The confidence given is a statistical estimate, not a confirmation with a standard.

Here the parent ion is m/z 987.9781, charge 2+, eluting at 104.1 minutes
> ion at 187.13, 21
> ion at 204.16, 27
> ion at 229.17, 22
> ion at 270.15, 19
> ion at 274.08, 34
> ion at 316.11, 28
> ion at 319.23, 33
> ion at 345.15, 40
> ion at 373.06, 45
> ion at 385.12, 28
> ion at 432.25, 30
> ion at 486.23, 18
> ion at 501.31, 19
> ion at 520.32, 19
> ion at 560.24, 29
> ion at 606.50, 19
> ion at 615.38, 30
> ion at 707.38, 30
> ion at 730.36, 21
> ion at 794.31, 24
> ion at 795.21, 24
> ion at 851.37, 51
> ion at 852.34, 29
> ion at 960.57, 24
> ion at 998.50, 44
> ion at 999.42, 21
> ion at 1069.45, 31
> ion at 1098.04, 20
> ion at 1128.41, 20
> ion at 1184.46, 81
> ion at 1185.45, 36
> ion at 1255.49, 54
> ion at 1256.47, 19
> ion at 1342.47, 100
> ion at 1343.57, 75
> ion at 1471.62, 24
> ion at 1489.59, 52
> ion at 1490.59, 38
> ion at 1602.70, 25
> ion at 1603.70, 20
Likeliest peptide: TDGVLFSADAFGSFGALDGK
Match probability: 99%
Theoretical neutral mass: 1973.9371 Da
Error: +2.3 ppm
Backbone bonds with an ion: 15 of 19
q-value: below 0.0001
Observed mass: 1973.942 Da
Residues the ladder does not order: T1-G3, G15-A16, G19-K20
Matched peaks: 204.16 y(2) | 319.23 y(3) | 432.25 y(4) | 560.24 y(6) | 707.38 y(7) | 794.31 y(8) | 851.37 y(9) | 998.50 y(10) | 1069.45 y(11) | 1184.46 y(12) | 1255.49 y(13) | 1342.47 y(14) | 1489.59 y(15) | 1602.70 y(16) | 274.08 b(3) | 373.06 b(4) | 486.23 b(5) | 187.13 y(2)-NH3 | 1471.62 y(15)-H2O | 615.38 b(6)-H2O | 345.15 a(4) | 852.34 y(9) iso1 | 999.42 y(10) iso1 | 1185.45 y(12) iso1 | 1256.47 y(13) iso1 | 1343.57 y(14) iso1 | 1490.59 y(15) iso1 | 1603.70 y(16) iso1

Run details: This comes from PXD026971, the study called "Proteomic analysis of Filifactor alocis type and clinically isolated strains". Sample from Filifactor alocis. Sample details: material: cells; medium: fastidious anaerobe agar; time: 3 days; extract: tryptic digest (PreOmics iST). Digestion: trypsin. Instrument and fragmentation method: Orbitrap Fusion, HCD. Fragment tolerance: 0.5 m/z.